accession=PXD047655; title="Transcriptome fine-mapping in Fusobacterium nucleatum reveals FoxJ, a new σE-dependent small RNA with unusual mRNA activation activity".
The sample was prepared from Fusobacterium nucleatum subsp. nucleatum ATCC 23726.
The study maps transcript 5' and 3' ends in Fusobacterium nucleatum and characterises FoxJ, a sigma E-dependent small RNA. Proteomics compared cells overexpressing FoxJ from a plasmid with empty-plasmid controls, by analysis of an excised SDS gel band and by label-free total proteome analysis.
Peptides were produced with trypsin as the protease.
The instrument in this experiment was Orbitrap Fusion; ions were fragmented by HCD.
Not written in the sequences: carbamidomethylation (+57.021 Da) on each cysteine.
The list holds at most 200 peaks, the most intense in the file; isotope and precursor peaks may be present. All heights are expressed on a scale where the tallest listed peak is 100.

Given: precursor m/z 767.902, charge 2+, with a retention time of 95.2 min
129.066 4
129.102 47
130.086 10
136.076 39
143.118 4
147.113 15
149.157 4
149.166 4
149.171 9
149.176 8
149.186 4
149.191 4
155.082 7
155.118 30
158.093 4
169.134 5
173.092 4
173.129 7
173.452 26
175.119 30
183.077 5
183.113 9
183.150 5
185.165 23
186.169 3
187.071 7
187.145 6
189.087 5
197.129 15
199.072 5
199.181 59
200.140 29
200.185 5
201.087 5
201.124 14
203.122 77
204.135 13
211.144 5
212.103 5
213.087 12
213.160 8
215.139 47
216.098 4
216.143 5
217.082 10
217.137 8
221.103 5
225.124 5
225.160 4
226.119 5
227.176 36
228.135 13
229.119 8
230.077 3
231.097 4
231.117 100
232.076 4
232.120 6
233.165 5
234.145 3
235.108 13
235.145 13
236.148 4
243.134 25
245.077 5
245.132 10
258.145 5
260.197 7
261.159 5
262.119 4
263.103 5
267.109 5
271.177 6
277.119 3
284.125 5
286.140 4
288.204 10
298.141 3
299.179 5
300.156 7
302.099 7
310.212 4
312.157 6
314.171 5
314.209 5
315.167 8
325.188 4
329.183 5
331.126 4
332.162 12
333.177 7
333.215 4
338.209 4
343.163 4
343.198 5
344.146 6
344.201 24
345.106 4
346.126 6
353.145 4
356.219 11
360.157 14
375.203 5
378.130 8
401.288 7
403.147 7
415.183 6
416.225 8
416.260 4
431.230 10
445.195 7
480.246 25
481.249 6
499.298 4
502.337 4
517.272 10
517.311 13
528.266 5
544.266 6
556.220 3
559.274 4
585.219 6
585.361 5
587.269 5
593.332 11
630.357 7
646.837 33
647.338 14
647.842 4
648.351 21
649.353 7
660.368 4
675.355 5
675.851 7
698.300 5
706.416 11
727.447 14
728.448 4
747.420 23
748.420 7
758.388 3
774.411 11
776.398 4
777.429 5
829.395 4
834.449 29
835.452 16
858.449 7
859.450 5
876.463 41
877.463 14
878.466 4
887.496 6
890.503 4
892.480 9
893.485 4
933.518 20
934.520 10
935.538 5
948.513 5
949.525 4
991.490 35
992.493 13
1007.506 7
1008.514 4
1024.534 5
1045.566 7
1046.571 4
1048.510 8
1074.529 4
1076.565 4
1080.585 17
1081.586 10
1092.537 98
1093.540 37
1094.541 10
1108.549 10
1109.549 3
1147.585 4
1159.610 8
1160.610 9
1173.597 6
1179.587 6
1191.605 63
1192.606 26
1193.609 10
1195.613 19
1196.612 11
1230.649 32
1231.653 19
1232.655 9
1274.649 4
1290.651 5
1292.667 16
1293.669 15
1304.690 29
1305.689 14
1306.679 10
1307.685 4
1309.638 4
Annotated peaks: y1 +R (175.119), y2 +L (288.204), y3 +Q (416.260), y4 +T (517.311), y5 +M (648.351), y6 +V (747.420), y7 +E (876.463), y8 +D (991.490), y9 +T (1092.537), y10 +V (1191.605), y11 +I (1304.690), b2 +VM (231.117), b3 +I (344.201), y1-NH3 (158.093), y2-NH3 (271.177), y4-H2O (499.298), y7-H2O (858.449), y9-H2O (1074.529), y10-H2O (1173.597), a2 (203.122), internal IVT (314.209), internal TQL-H2O (325.188), internal VMT (332.162), internal TQL (343.198), internal DEV (344.146), internal TDE (346.126), internal EVM (360.157), internal VTDE (445.195), b2 iso1 (232.120), y5 iso1 (649.353), y6 iso1 (748.420), y7-H2O iso1 (859.450), y7 iso1 (877.463), y7 iso2 (878.466), y8 iso1 (992.493), y9 iso1 (1093.540), y9 iso2 (1094.541), y10 iso1 (1192.606), y10 iso2 (1193.609), y11 iso1 (1305.689)
Peptide: VMIVTDEVMTQLR
Confidence in the match: 99%
Elemental formula: C65H115N17O21S2; Monoisotopic mass: 1533.7895 Da; Intensity explained: 35%; Backbone bonds with an ion: 11 of 12; Observed mass: 1533.789 Da; Stretches of unproven order: V1-M2